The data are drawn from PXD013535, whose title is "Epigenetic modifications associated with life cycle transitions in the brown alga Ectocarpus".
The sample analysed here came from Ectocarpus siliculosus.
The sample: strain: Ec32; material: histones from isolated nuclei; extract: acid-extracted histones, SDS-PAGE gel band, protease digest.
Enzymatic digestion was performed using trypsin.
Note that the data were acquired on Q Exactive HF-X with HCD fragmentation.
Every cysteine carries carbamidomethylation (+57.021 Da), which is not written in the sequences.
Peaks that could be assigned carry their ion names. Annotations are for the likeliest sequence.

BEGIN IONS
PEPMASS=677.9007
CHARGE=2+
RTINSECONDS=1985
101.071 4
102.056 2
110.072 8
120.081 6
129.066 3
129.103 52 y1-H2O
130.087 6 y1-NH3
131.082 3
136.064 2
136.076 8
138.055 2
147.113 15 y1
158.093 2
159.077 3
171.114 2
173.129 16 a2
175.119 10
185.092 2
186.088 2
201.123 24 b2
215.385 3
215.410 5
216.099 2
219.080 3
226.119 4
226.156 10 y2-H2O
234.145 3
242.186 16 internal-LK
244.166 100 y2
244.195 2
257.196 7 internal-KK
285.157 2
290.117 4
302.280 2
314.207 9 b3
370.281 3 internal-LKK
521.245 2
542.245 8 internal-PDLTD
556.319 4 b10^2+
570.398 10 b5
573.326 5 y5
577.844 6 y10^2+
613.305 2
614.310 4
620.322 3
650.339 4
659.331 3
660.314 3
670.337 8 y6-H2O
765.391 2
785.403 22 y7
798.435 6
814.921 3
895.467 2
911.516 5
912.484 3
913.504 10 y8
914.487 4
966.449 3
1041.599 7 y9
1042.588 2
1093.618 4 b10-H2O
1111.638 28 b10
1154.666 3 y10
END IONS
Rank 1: SILKKPDLTDPK
Conf.: 0.99
Chemical formula: C61H107N15O19
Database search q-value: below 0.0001
Protein: Cytochrome b6-f complex subunit 4 (petD, D1J799)
Position in protein: 2-13
Residues the ladder does not order: S1-I2, P6-D7, L8-D10